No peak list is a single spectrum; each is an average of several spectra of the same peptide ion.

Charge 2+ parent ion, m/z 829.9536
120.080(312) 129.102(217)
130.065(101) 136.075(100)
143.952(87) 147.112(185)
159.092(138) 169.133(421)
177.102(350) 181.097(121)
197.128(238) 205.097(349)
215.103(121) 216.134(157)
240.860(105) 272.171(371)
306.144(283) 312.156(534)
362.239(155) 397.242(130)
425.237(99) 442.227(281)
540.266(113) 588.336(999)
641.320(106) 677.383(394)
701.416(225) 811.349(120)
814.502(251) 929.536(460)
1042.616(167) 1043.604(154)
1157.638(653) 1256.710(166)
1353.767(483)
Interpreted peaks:
ion	m/z
y1 +K	147.11
y3 +SK	362.24
y5 +PE	588.34
y6 +L	701.42
y7 +L	814.50
y8 +D	929.54
y9 +I	1042.62
y10 +D	1157.64
y11 +V	1256.71
y12 +P	1353.77
y12 2+	677.38
b2 +GF	205.10
b3 +T	306.14
y1-H2O	129.10
a2	177.10
int(PV-CO)	169.13
int(PV)	197.13
int(VD)	215.10
int(SK)	216.13
int(PVD)	312.16
int(PVDI)	425.24
int(PESK)	442.23
int(PVDID)	540.27
imm F	120.08
y9 M+1	1043.60
Shortlist:
1. GFTPVDIDLLPESKK (prob. 99%)
PTMs: none | Elemental formula: C76H123N17O24 | Theoretical neutral mass: 1657.8927 Da | Intensity explained: 85% | Bonds covered: 11 of 14 | Source protein: Amino-acid acetyltransferase (argA, P0A6C5) | Protein's organism: Escherichia coli | Order not shown by the fragments: G1-F2, P11-E12, S13-K14

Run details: The biological source of the sample is Escherichia coli. Fragmentation by HCD.